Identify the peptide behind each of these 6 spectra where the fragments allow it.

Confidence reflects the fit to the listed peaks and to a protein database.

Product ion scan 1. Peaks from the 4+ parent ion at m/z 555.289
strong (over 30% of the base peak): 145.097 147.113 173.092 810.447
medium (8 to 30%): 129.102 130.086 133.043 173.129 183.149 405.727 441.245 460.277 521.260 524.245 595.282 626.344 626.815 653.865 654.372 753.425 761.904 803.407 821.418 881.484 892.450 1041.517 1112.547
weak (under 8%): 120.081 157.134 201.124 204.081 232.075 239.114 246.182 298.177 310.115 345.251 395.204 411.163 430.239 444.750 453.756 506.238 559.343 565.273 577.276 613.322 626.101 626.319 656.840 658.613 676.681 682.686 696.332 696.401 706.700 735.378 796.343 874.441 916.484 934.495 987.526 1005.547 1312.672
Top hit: TALGDHTPLSLAC(+57.02)AGGHVDVVK, 99%
Calculated monoisotopic mass: 2217.1212 Da | Bonds covered: 16 of 21 | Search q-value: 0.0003
Peaks accounted for:
* 129.102 = y1-H2O
* 130.086 = y1-NH3
* 133.043 = imm. C(cam)
* 145.097 = a2
* 147.113 = y1
* 173.092 = b2
* 173.129 = y3++
* 201.124 = int. LS
* 204.081 = int. AC(+57.02)-CO
* 232.075 = int. AC(+57.02)
* 239.114 = int. HT
* 246.182 = y2
* 298.177 = int. PLS
* 310.115 = int. GDH
* 345.251 = y3
* 405.727 = y8++
* 411.163 = int. GDHT
* 441.245 = y9++
* 460.277 = y4
* 521.260 = y10++
* 559.343 = y5
* 577.276 = b6-H2O
* 595.282 = b6
* 613.322 = y12++
* 656.840 = y13++
* 682.686 = y20+++
* 696.332 = b7
* 696.401 = y6
* 753.425 = y7
* 761.904 = y15++
* 810.447 = y8
* 881.484 = y9
* 1041.517 = y10
* 1112.547 = y11
* 1312.672 = y13

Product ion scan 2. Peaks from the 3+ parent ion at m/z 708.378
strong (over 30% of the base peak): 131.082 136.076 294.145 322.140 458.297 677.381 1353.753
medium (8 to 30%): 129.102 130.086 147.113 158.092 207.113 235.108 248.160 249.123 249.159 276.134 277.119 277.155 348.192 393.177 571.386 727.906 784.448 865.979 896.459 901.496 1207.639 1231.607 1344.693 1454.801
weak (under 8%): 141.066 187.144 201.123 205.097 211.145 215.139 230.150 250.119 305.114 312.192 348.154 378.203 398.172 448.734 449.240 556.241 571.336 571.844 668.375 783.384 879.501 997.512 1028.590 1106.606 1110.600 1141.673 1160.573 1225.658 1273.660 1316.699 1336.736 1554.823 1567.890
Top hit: (+57.02)-TYAYLTPDLWRDIPLTK, 60%
Peaks accounted for:
* 129.102 = y1-H2O
* 130.086 = y1-NH3
* 131.082 = a1
* 136.076 = imm. Y
* 147.113 = y1
* 187.144 = int. LT-CO
* 207.113 = int. YA-CO
* 211.145 = int. IP
* 215.139 = int. LT
* 230.150 = y2-H2O
* 235.108 = int. YA
* 248.160 = y2
* 249.159 = int. YL-CO
* 277.155 = int. YL
* 294.145 = a2
* 312.192 = int. LTP
* 322.140 = b2
* 348.192 = int. AYL
* 378.203 = int. YLT
* 393.177 = b3
* 398.172 = int. YAY
* 449.240 = int. AYLT
* 458.297 = y4
* 556.241 = b4
* 571.336 = y9++
* 571.386 = y5
* 668.375 = y11-H2O++
* 677.381 = y11++
* 727.906 = y12++
* 783.384 = int. PDLWRD
* 784.448 = y13++
* 865.979 = y14++
* 901.496 = y15++
* 1028.590 = y8
* 1141.673 = y9
* 1336.736 = y11-NH3
* 1353.753 = y11
* 1454.801 = y12
* 1567.890 = y13

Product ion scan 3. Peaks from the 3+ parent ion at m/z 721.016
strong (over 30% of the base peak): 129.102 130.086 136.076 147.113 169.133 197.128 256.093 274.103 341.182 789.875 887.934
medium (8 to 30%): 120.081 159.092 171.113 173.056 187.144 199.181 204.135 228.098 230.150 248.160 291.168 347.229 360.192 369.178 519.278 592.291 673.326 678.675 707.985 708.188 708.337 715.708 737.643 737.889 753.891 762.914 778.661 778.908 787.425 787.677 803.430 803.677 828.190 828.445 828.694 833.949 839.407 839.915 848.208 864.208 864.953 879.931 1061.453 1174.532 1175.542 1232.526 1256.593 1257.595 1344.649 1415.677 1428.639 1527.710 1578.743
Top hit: GDTLPVYAGLLQNYDGDVTK with a sodium ion in place of a proton (+21.982 Da) (unlocalised), 90%
Peaks accounted for:
* 129.102 = y1-H2O
* 130.086 = y1-NH3
* 136.076 = imm. Y
* 147.113 = y1
* 169.133 = int. PV-CO
* 171.113 = int. GL
* 173.056 = b2
* 197.128 = int. PV
* 230.150 = y2-H2O
* 248.160 = y2
* 256.093 = b3-H2O
* 274.103 = b3
* 347.229 = y3
* 360.192 = int. PVY
* 369.178 = b4-H2O
* 519.278 = y5
* 708.337 = y13++
* 789.875 = y14++
* 839.407 = y15++
* 839.915 = y15++ isotope
* 887.934 = y16++
* 1061.453 = y9
* 1174.532 = y10
* 1175.542 = y10 isotope
* 1344.649 = y12
* 1415.677 = y13
* 1578.743 = y14

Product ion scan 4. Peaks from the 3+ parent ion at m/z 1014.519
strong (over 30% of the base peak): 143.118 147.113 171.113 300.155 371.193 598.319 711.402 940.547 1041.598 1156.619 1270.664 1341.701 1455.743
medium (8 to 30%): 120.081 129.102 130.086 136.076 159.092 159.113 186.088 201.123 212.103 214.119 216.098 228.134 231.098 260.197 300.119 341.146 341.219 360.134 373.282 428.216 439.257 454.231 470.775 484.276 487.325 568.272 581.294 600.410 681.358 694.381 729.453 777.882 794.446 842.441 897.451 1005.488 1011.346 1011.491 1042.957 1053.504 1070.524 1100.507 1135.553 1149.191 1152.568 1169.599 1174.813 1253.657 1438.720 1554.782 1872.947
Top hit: AVEALNIMNNVTESVNANDTPNELNIIK as its M+1 isotope, 99%
Calculated monoisotopic mass: 3039.5183 Da | Bonds covered: 20 of 27 | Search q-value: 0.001
Peaks accounted for:
* 129.102 = y1-H2O
* 130.086 = y1-NH3
* 143.118 = a2
* 147.113 = y1
* 171.113 = b2
* 186.088 = int. NA
* 201.123 = int. VT
* 212.103 = int. PN
* 214.119 = int. NV
* 228.134 = int. LN
* 231.098 = int. TE
* 260.197 = y2
* 300.155 = b3
* 341.146 = int. PNE
* 341.219 = int. LNI
* 360.134 = int. MNN
* 371.193 = b4
* 373.282 = y3
* 428.216 = int. EALN
* 454.231 = int. PNEL
* 470.775 = y8++
* 484.276 = b5
* 487.325 = y4
* 568.272 = int. PNELN
* 581.294 = b6-NH3
* 598.319 = b6
* 600.410 = y5
* 681.358 = int. PNELNI
* 694.381 = b7-NH3
* 711.402 = b7
* 729.453 = y6
* 842.441 = b8
* 940.547 = y8
* 1041.598 = y9
* 1053.504 = b10-NH3
* 1070.524 = b10
* 1152.568 = b11-NH3
* 1156.619 = y10
* 1169.599 = b11
* 1341.701 = y12
* 1438.720 = y13-NH3
* 1455.743 = y13

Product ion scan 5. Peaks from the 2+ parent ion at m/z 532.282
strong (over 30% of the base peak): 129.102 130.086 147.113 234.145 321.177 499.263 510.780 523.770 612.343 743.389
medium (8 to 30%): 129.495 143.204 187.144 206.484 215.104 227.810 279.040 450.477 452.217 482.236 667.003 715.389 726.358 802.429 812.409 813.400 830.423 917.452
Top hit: (+43.01)-RVEALMSSK, 85%
Calculated monoisotopic mass: 1062.5492 Da | Bonds covered: 5 of 8 | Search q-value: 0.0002
Peaks accounted for:
* 129.102 = y1-H2O
* 130.086 = y1-NH3
* 147.113 = y1
* 234.145 = y2
* 321.177 = y3
* 452.217 = y4
* 482.236 = b4-NH3
* 499.263 = b4
* 523.770 = parent-NH3++
* 612.343 = b5
* 715.389 = a6
* 726.358 = b6-NH3
* 743.389 = b6
* 802.429 = a7
* 812.409 = b7-H2O
* 813.400 = b7-NH3
* 830.423 = b7
* 917.452 = b8

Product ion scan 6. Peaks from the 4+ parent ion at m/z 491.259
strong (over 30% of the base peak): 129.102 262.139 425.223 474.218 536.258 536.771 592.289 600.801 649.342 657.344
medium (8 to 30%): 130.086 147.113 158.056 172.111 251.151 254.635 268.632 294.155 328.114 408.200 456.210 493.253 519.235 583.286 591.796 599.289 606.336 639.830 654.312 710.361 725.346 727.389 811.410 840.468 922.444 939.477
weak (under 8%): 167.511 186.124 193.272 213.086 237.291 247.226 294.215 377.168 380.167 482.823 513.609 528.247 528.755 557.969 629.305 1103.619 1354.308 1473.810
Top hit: (+43.01)-LHNQLLQAQRDKPDDK, 85%
Calculated monoisotopic mass: 1961.0079 Da | Bonds covered: 10 of 15 | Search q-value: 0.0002
Peaks accounted for:
* 129.102 = a1
* 130.086 = y1-NH3
* 147.113 = y1
* 213.086 = int. PD
* 262.139 = y2
* 268.632 = b4++
* 294.155 = b2
* 328.114 = int. PDD
* 377.168 = y3
* 380.167 = int. HNQ
* 408.200 = b3
* 456.210 = y4-H2O
* 474.218 = y4
* 493.253 = int. HNQL
* 519.235 = b4-NH3
* 536.258 = b4
* 536.771 = y9++
* 591.796 = y10-H2O++
* 592.289 = y10-NH3++
* 600.801 = y10++
* 649.342 = b5
* 657.344 = y11++

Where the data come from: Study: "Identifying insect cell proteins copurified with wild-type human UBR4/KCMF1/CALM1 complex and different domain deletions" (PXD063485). The biological material was derived from Trichoplusia ni. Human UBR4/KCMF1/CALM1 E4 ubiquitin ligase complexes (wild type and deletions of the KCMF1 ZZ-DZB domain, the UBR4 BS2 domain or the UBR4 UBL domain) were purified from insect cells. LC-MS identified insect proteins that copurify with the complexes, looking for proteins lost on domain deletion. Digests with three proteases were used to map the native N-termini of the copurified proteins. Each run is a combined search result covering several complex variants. Sample conditions: strain: High Five cells; material: purified recombinant human UBR4/KCMF1/CALM1 complex with copurified insect proteins; extract: HisTrap affinity and size-exclusion purification. The proteins underwent trypsin digestion. Fragmentation was carried out by HCD, with Orbitrap Exploris 480 as the instrument.